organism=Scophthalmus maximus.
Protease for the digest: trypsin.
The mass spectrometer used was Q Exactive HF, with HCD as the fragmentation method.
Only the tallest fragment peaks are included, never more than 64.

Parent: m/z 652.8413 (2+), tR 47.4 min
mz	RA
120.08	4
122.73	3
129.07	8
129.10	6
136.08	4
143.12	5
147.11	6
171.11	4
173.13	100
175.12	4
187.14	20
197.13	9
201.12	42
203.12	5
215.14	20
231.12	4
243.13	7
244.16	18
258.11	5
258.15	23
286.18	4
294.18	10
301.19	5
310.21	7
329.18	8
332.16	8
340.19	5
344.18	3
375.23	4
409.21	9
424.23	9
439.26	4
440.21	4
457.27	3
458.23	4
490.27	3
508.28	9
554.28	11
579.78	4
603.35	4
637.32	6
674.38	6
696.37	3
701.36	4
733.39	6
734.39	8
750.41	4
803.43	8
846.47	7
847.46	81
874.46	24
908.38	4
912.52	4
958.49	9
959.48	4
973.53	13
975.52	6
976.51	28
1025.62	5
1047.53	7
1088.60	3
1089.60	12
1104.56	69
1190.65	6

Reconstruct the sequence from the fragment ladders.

At charge 2+, a precursor m/z of 652.8413 gives a neutral mass of 1303.668 Da.

Beginning at water plus a proton (19.018), read the y ions from the C-terminus:
y1 147.11: +128.09 = K
y2 294.18: +147.07 = F
y3 409.21: +115.03 = D
y4 508.28: +99.07 = V
y5 637.32: +129.04 = E
y6 750.41: +113.09 = L/I
y7 847.46: +97.05 = P
y8 976.51: +129.05 = E
y9 1047.53: +71.02 = A
y10 1104.56: +57.03 = G
From the end of the y ladder to the whole peptide (MH+): 200.12 = a gap consistent with L/I + S, or T + V

b ions read from the N-terminal end; the starting point is a proton (1.007):
b2 201.12: +200.11 = a gap consistent with L/I + S, or T + V
b3 258.15: +57.03 = G
b4 329.18: +71.03 = A
b5 458.23: +129.05 = E

The steps fix [gap 200.11]GAEPLEVDFK, where a mass stands for residues that they leave open. Read L as L or I.

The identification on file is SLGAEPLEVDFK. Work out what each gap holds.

200.11 Da is SL, whose residues add up to 200.116.
Calculated mass 1303.666 Da; observed 1303.668 Da.

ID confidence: secure, 99%
What each peak is: 147.11 y1, 294.18 y2, 409.21 y3, 508.28 y4, 637.32 y5, 750.41 y6, 847.46 y7, 424.23 y7^2+, 976.51 y8, 1047.53 y9, 1104.56 y10, 201.12 b2, 258.15 b3, 329.18 b4, 458.23 b5, 129.10 y1-18, 490.27 y4-18, 733.39 y6-17, 958.49 y8-18, 959.48 y8-17, 440.21 b5-18, 173.13 a2, 301.19 a4, 129.07 GA internal, 143.12 LG-28 internal, 171.11 LG internal, 243.13 LE internal, 258.11 GAE internal, 340.19 EPL internal, 439.26 PLEV internal, 554.28 PLEVD internal, 701.36 PLEVDF internal, 120.08 F immonium
Likely interfering peptide: ITLEIM[Oxidation]TLQPK, 2+, precursor 651.87. Ions: 215.14 b2, 244.16 y2, 457.27 b4, 846.47 y7, 975.52 y8, 1088.60 y9